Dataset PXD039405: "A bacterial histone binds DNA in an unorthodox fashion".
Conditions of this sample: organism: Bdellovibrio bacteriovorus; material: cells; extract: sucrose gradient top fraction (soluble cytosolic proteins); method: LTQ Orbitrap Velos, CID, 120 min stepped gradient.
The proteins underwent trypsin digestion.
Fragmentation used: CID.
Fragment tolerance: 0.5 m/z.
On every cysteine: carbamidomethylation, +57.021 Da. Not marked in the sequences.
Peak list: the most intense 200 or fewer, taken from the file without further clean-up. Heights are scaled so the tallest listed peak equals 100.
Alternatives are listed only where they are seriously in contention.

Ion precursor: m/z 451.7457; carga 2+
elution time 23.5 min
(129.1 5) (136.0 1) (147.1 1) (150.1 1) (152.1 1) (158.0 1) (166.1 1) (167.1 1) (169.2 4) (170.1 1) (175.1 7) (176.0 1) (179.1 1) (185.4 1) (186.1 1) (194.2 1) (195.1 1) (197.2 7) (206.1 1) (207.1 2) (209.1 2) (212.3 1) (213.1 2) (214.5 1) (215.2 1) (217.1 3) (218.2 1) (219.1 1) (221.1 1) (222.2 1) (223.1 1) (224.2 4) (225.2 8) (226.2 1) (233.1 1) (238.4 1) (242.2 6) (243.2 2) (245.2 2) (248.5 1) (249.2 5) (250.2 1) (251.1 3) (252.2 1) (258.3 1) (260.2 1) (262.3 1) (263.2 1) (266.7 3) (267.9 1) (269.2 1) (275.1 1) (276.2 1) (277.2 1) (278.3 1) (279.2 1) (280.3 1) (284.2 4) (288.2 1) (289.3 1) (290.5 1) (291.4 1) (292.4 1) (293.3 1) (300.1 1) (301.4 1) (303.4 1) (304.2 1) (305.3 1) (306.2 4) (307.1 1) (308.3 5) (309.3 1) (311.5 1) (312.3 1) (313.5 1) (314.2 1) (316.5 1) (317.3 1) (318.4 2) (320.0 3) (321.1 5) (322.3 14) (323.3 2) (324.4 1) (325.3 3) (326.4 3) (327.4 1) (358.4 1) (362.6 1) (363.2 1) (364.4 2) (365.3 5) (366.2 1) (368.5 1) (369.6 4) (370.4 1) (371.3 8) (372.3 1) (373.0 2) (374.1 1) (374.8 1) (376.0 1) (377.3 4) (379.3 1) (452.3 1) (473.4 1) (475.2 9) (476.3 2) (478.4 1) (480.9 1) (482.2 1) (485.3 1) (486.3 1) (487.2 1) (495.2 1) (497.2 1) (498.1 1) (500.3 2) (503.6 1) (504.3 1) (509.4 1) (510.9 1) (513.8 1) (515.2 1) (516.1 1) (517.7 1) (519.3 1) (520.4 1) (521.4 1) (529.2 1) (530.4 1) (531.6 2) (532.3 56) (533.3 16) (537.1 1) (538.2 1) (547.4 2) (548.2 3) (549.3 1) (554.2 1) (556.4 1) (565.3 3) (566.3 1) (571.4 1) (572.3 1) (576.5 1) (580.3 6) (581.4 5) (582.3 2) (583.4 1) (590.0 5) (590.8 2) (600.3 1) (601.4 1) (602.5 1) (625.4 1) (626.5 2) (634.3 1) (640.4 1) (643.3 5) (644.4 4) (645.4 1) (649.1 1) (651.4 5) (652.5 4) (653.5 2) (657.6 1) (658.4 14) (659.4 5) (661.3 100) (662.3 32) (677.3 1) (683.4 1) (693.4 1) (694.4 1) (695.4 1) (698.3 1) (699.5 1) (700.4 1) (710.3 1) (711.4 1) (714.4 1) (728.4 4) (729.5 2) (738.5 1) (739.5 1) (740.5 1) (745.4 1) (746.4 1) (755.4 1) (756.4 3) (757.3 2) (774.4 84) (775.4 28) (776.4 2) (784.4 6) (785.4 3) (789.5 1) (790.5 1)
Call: KLEGHYR (prob. 99%)
PTMs: none
Monoisotopic mass: 901.4770 Da
Intensity explained: 59%
Backbone bonds with an ion: 6 of 6
Protein: Pyruvate, phosphate dikinase (ppdK, Q6MNT6)
Organism: Bdellovibrio bacteriovorus
Neutral mass: 901.477 Da
Order not shown by the fragments: none
Peak identities: 661.3 y5, 774.4 y6, 532.3 y4, 662.3 y5 isotope, 775.4 y6 isotope, 533.3 y4 isotope, 322.3 y5-H2O++, 475.2 y3, 371.3 b3, 225.2 b2-NH3, 175.1 y1, 242.2 b2, 643.3 y5-H2O, 321.1 y2-NH3, 728.4 b6, 224.2 b2-H2O, 565.3 b5, 756.4 y6-H2O, 548.2 b5-NH3, 476.3 y3 isotope, 547.4 b5-H2O, 729.5 b6 isotope, 372.3 b3 isotope, 549.3 b5-NH3 isotope, 566.3 b5 isotope